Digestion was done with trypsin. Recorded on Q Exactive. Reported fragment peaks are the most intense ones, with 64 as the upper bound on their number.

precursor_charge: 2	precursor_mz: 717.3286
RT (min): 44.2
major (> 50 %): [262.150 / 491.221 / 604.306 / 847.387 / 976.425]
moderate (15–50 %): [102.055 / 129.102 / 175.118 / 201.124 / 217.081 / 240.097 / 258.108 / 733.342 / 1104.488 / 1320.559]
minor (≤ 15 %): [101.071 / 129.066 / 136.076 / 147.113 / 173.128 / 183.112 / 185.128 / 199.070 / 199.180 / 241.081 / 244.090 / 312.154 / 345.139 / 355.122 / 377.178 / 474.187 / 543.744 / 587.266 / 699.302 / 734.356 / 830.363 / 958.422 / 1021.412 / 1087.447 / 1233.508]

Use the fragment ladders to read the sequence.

In neutral form, the 2+ precursor at m/z 717.3286 has a mass of 1432.643 Da.

y ions, from the C-terminus, starting at water plus a proton (19.018):
y1 175.118: +156.100 = R
y2 262.150: +87.032 = S
y3 377.178: +115.028 = D
y4 491.221: +114.043 = N
y5 604.306: +113.085 = L/I
y6 733.342: +129.036 = E
y7 847.387: +114.045 = N
y8 976.425: +129.038 = E
y9 1104.488: +128.063 = Q
y11 1320.559: +216.071 = maybe D + T, or E + S; order not shown
Going from the last y ion to the whole peptide (MH+): 113.09 = L/I

b series, N-terminal residue first, counted from a proton (1.007):
b2 201.124: +200.117 = maybe L/I + S, or T + V; order not shown
b(n) 587.266: +386.142 = a gap of unknown composition
b(n) 830.363: +243.097 = maybe D + Q, or E + N, or G + W; order not shown

From b 201.124, y 1320.559 and the neutral mass: 87.03 = S
From b 201.124, y 1104.488 and the neutral mass: 129.05 = E

Sequence matched: LSEQENEINDSR (theoretical mass 1432.643 Da). Caveat: nothing in these steps tells L from I.

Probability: 99%
Peak assignments:
101.071 → immonium Q
102.055 → immonium E
173.128 → a_2+
175.118 → y_1+
183.112 → b_2-H2O+
199.070 → int SE-H2O
201.124 → b_2+
217.081 → int SE
240.097 → int EQ-H2O
244.090 → int EN
258.108 → int EQ
262.150 → y_2+
312.154 → b_3-H2O+
345.139 → int SEQ
377.178 → y_3+
474.187 → y_4-NH3+
491.221 → y_4+
543.744 → y_9-H2O++
587.266 → b_5+
604.306 → y_5+
733.342 → y_6+
830.363 → b_7+
847.387 → y_7+
958.422 → y_8-H2O+
976.425 → y_8+
1087.447 → y_9-NH3+
1104.488 → y_9+
1320.559 → y_11+